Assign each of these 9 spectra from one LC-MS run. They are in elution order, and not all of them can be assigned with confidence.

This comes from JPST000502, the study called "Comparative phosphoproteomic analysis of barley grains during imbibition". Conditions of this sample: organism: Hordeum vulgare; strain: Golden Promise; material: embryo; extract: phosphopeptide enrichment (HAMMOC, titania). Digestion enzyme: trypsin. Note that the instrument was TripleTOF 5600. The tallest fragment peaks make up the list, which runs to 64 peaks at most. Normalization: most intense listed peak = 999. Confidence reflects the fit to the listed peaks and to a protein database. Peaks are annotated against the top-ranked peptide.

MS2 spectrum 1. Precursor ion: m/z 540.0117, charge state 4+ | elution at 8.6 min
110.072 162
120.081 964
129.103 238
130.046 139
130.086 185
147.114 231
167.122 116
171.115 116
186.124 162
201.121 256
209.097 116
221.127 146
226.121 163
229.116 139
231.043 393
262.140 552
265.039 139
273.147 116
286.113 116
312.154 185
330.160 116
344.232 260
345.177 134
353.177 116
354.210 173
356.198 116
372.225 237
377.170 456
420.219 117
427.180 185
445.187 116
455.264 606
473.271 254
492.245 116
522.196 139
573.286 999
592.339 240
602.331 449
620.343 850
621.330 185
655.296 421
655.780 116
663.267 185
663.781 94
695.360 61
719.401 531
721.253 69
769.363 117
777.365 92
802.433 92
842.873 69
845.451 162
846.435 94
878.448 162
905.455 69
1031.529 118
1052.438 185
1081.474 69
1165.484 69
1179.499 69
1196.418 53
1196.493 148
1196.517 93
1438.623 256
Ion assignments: 147.114 (y1+ +K); 262.140 (y2+ +D); 377.170 (y3+ +D); 573.286 (y5+ +PV); 802.433 (y7+ +TK); 663.267 (y9++ +DC(+305.07)); 1438.623 (y10+ +I); 842.873 (y12++ +FV); 186.124 (b2+ +KG); 372.225 (b4+ +SV); 473.271 (b5+ +T); 620.343 (b6+ +F); 719.401 (b7+ +V); 129.103 (y1-H2O+); 130.086 (y1-NH3+); 354.210 (b4-H2O+); 455.264 (b5-H2O+); 602.331 (b6-H2O+); 344.232 (a4+); 312.154 (int. PVD); 345.177 (int. GSVT); 120.081 (immonium F)
Likeliest peptide: KGSVTFVIDC(+305.07)TKPVDDK
P(correct): 85%
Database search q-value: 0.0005
Neutral mass: 2156.018 Da

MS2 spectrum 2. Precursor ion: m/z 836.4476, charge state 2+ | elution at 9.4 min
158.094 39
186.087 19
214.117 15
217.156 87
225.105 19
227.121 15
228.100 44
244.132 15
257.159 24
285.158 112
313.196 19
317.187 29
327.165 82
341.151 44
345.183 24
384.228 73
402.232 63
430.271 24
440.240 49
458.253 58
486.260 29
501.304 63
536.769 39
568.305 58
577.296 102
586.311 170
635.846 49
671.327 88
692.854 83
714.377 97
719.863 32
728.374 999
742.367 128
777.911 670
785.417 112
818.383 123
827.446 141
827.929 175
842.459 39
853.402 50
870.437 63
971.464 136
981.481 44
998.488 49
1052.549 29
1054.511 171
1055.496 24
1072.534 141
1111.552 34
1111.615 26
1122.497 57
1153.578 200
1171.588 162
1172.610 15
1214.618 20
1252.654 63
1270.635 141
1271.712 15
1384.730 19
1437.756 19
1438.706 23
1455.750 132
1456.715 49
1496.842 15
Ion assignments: 217.156 (y2+ +VV); 402.232 (y4+ +NA); 501.304 (y5+ +V); 1214.618 (y12+); 345.183 (b4+); 458.253 (b5+ +L); 586.311 (b6+ +Q); 714.377 (b7+ +Q); 785.417 (b8+ +A); 971.464 (b10+ +GE); 1072.534 (b11+ +T); 1171.588 (b12+ +V); 1384.730 (b14+ +VN); 1455.750 (b15+ +A); 228.100 (b3-H2O+); 327.165 (b4-H2O+); 568.305 (b6-H2O+); 1054.511 (b11-H2O+); 1055.496 (b11-NH3+); 1153.578 (b12-H2O+); 1252.654 (b13-H2O+); 1437.756 (b15-H2O+); 1438.706 (b15-NH3+); 827.446 (parent-H2O++); 827.929 (parent-NH3++); 285.158 (int. VNA)
Likeliest peptide: TGSVLQQAGETVVNAVV
P(correct): 99%
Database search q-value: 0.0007
Neutral mass: 1670.881 Da

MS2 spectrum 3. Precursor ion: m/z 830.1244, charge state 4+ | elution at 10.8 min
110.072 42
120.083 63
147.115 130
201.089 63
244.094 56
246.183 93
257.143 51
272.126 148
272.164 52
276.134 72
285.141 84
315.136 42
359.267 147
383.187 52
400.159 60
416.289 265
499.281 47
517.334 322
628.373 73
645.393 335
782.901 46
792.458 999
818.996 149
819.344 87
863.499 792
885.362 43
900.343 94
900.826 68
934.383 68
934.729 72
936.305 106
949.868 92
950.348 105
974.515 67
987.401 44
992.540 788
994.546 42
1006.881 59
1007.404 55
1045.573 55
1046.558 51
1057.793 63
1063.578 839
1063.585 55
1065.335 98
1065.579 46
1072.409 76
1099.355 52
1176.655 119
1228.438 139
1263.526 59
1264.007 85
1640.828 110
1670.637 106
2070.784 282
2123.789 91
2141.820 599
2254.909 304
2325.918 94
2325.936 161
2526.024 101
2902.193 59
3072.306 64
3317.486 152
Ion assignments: 147.115 (y1+ +K); 246.183 (y2+ +V); 359.267 (y3+ +L); 416.289 (y4+ +G); 517.334 (y5+ +T); 645.393 (y6+ +Q); 792.458 (y7+ +F); 863.499 (y8+ +A); 992.540 (y9+ +E); 1063.578 (y10+ +A); 1176.655 (y11+ +L); 400.159 (b3+ +HFD); 1065.335 (b7+); 1670.637 (b12+); 900.343 (b13++ +E); 949.868 (b14++ +V); 2070.784 (b16+ +GD); 2141.820 (b17+ +A); 2254.909 (b18+ +L); 2325.936 (b19+ +A); 818.996 (b20+++ +E); 2526.024 (b21+ +A); 1263.526 (b21++); 934.383 (b23+++ +FQ); 2902.193 (b24+ +T); 3072.306 (b26+ +GL); 1057.793 (b27+++ +V); 628.373 (y6-NH3+); 974.515 (y9-H2O+); 1045.573 (y10-H2O+); 1046.558 (y10-NH3+); 2123.789 (b17-H2O+); 257.143 (a2+); 3317.486 (parent+); 244.094 (int. NE); 272.126 (int. VGD); 276.134 (int. FQ); 110.072 (immonium H); 120.083 (immonium F)
Likeliest peptide: HFDC(+305.07)AADYKNEAEVGDALAEAFQTGLVK
P(correct): 85%
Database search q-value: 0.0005
Neutral mass: 3316.468 Da

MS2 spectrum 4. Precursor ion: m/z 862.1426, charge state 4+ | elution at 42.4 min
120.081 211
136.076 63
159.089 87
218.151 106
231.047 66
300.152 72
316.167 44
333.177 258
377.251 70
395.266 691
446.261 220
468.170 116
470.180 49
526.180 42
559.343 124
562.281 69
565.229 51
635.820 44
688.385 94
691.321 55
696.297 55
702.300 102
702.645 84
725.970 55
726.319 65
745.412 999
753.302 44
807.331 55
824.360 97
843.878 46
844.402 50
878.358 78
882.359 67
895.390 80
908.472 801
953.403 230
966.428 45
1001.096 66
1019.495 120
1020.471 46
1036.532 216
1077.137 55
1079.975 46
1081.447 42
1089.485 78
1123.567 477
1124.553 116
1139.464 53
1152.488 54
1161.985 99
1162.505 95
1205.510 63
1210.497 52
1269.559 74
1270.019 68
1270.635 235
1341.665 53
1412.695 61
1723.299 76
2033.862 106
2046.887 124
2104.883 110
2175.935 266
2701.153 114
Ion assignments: 218.151 (y2+ +AK); 333.177 (y3+ +D); 446.261 (y4+ +L); 559.343 (y5+ +I); 688.385 (y6+ +E); 745.412 (y7+ +G); 908.472 (y8+ +Y); 1036.532 (y9+ +Q); 1123.567 (y10+ +S); 562.281 (y10++); 1270.635 (y11+ +F); 635.820 (y11++); 1341.665 (y12+ +A); 1412.695 (y13+ +A); 882.359 (b6+); 953.403 (b7+ +A); 1139.464 (b8+ +W); 1210.497 (b9+ +A); 2033.862 (b16+); 2104.883 (b17+ +A); 2175.935 (b18+ +A); 1161.985 (b19++ +F); 1205.510 (b20++ +S); 1269.559 (b21++ +Q); 2701.153 (b22+ +Y); 1019.495 (y9-NH3+); 120.081 (immonium F); 136.076 (immonium Y); 159.089 (immonium W)
Likeliest peptide: C(+305.07)FVGGLAWATDDHNLQAAFSQYGEILDAK
P(correct): 85%
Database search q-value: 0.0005
Neutral mass: 3444.541 Da

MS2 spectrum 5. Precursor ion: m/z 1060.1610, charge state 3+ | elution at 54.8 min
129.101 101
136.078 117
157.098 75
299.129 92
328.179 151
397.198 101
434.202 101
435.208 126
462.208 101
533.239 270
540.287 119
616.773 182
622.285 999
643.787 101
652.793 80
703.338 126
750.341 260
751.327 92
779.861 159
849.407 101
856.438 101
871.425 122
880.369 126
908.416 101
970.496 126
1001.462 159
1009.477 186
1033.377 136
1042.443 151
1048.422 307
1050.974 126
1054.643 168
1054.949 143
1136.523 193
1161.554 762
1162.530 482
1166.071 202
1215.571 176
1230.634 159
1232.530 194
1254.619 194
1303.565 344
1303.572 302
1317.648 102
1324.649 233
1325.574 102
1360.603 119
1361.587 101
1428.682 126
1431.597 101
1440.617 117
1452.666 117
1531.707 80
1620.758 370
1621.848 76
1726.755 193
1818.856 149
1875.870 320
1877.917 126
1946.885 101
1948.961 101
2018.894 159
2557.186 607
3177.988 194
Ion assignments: 622.285 (y7+); 750.341 (y8+ +Q); 849.407 (y9+ +V); 1161.554 (y13+); 1452.666 (y16+ +GAY); 1620.758 (y18+ +PA); 1818.856 (y20+ +PT); 1875.870 (y21+ +G); 328.179 (b4+); 1048.422 (b10+); 1232.530 (b12+ +LA); 616.773 (b12++); 1303.572 (b13+ +A); 1360.603 (b14+ +G); 779.861 (b16++ +PT); 1009.477 (b21++); 2557.186 (b27+); 397.198 (b5-H3PO4+); 643.787 (b13-NH3++); 1440.617 (b15-NH3+); 1166.071 (b26-H3PO4++); 533.239 (int. PSGGYA); 136.078 (immonium Y)
Likeliest peptide: GGGRS(+79.97)PDNQVLAAGPTPAGAYPSGAVQPSGGYAA
P(correct): 90%
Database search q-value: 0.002
Neutral mass: 3177.461 Da

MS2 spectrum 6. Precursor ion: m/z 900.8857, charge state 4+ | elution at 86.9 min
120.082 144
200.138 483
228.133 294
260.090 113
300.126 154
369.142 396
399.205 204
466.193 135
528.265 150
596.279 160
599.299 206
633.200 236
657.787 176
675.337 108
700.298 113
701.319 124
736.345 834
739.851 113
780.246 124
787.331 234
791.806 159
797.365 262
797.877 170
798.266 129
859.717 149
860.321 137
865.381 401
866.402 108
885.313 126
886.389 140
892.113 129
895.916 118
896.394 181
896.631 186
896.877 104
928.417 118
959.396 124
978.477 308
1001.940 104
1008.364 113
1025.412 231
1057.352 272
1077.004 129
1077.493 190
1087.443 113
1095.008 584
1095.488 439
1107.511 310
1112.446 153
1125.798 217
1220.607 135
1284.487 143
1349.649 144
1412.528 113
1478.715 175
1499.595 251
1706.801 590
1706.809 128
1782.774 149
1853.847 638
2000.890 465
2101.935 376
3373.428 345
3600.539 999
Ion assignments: 399.205 (y3+ +HSR); 599.299 (y5+ +AE); 736.345 (y6+ +H); 865.381 (y7+ +E); 978.477 (y8+ +L); 1107.511 (y9+ +E); 1220.607 (y10+ +L); 1349.649 (y11+ +E); 675.337 (y11++); 1478.715 (y12+ +E); 739.851 (y12++); 797.365 (y13++ +D); 1706.801 (y14+ +L); 1853.847 (y15+ +M(+15.99)); 2000.890 (y16+ +F); 2101.935 (y17+ +T); 701.319 (y17+++); 1095.008 (y18++ +S); 3373.428 (y29+); 228.133 (b2+ +NL); 1025.412 (b9+); 1112.446 (b10+ +S); 1284.487 (b12+ +GD); 1412.528 (b13+ +Q); 1499.595 (b14+ +S); 596.279 (b6-H3PO4+); 860.321 (b8-H2O+); 1008.364 (b9-NH3+); 200.138 (a2+); 896.394 (parent-H2O++++); 896.631 (parent-NH3++++); 3600.539 (parent+); 260.090 (int. SGD); 120.082 (immonium F); 896.877 (parent-NH3++++ isotope)
Likeliest peptide: NLPSDS(+79.97)PSFSGDQSTFM(+15.99)LDEELELEHAEHSR
P(correct): 70%
Other possibilities: NLPS(+79.97)DSPSFSGDQSTFM(+15.99)LDEELELEHAEHSR, probability 15%; NLPSDSPSFS(+79.97)GDQSTFM(+15.99)LDEELELEHAEHSR, probability 5%
The peaks do not settle the modification site.
Neutral mass: 3599.514 Da

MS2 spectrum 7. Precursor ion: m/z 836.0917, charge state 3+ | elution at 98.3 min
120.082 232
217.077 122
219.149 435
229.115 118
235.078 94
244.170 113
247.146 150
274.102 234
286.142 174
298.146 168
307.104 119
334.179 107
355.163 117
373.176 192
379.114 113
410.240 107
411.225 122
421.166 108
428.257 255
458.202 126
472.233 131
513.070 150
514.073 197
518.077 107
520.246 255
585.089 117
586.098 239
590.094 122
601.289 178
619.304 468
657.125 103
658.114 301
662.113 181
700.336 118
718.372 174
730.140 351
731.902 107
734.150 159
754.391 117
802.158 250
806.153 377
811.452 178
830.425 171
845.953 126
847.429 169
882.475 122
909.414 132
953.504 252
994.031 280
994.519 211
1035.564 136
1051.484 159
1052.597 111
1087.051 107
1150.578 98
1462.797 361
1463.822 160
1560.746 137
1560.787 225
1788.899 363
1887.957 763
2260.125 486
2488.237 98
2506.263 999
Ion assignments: 244.170 (y2+ +PK); 428.257 (y4+ +PS); 909.414 (y8+); 1051.484 (y10+ +AA); 1150.578 (y11+ +V); 1560.787 (y15+); 830.425 (y16++ +V); 1788.899 (y17+ +E); 1887.957 (y18+ +V); 994.031 (y19++ +V); 1087.051 (y21++ +GE); 2260.125 (y22+ +S); 247.146 (b2+ +VF); 334.179 (b3+ +S); 520.246 (b5+ +GE); 619.304 (b6+ +V); 718.372 (b7+ +V); 847.429 (b8+ +E); 410.240 (y4-H2O+); 411.225 (y4-NH3+); 811.452 (y8-H3PO4+); 882.475 (y9-H3PO4+); 953.504 (y10-H3PO4+); 1052.597 (y11-H3PO4+); 1462.797 (y15-H3PO4+); 731.902 (y15-H3PO4++); 845.953 (y17-H3PO4++); 601.289 (b6-H2O+); 219.149 (a2+); 2506.263 (parent+); 286.142 (int. GEV); 373.176 (int. SGEV); 120.082 (immonium F)
Likeliest peptide: VFSGEVVEVPAELVAAGSRT(+79.97)PSPK
P(correct): 45%
Other possibilities: VFSGEVVEVPAELVAAGS(+79.97)RTPSPK, probability 35%; VFSGEVVEVPAELVAAGSRTPS(+79.97)PK, probability 15%
The peaks do not settle the modification site.
Neutral mass: 2505.253 Da

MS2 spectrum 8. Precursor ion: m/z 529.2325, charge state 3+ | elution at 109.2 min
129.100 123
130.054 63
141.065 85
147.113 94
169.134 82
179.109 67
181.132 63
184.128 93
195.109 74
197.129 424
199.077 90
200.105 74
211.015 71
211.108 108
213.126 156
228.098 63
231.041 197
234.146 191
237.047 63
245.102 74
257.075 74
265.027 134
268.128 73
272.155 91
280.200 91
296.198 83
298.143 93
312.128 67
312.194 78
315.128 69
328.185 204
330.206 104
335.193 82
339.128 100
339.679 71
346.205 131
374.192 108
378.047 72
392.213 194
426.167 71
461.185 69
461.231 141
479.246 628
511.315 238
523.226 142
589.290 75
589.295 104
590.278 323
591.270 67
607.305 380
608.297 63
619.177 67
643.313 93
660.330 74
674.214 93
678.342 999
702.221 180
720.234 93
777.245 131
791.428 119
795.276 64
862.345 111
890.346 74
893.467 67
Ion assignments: 147.113 (y1+ +K); 234.146 (y2+ +S); 335.193 (y3+ +T); 392.213 (y4+ +G); 479.246 (y5+ +S); 607.305 (y6+ +Q); 678.342 (y7+ +A); 339.679 (y7++); 791.428 (y8+ +I); 795.276 (b5+); 461.231 (y5-H2O+); 589.295 (y6-H2O+); 590.278 (y6-NH3+); 660.330 (y7-H2O+); 619.177 (b3-H2O+); 890.346 (b6-H2O+); 523.226 (parent-H2O+++); 200.105 (int. AQ)
Likeliest peptide: DC(+305.07)LGTIAQSGTSK
P(correct): 85%
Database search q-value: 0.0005
Neutral mass: 1584.676 Da

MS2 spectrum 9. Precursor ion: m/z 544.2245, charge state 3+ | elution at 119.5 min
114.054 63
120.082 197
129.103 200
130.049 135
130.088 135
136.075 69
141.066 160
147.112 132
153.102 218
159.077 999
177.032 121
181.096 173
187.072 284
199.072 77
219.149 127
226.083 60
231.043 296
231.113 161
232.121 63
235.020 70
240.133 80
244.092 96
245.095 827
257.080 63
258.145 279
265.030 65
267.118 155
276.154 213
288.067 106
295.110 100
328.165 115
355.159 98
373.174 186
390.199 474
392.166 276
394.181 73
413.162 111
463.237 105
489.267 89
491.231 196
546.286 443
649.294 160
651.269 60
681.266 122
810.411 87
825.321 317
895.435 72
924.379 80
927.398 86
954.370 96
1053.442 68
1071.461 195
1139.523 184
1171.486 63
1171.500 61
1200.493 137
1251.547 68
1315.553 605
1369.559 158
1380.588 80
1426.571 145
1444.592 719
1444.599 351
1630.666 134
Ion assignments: 147.112 (y1+ +K); 276.154 (y2+ +E); 390.199 (y3+ +N); 489.267 (y4+ +V); 546.286 (y5+ +G); 954.370 (y6+ +C(+305.07)); 1053.442 (y7+ +V); 1200.493 (y8+ +F); 1444.592 (y10+ +PM(+15.99)); 187.072 (b2+ +DA); 129.103 (y1-H2O+); 130.088 (y1-NH3+); 258.145 (y2-H2O+); 373.174 (y3-NH3+); 1380.588 (y10-CH4SO+); 1426.571 (y10-H2O+); 159.077 (a2+); 1630.666 (parent+); 392.166 (int. PM(+15.99)F); 394.181 (int. M(+15.99)FV); 491.231 (int. PM(+15.99)FV); 120.082 (immonium F)
Likeliest peptide: DAPM(+15.99)FVC(+305.07)GVNEK
P(correct): 80%
Neutral mass: 1629.652 Da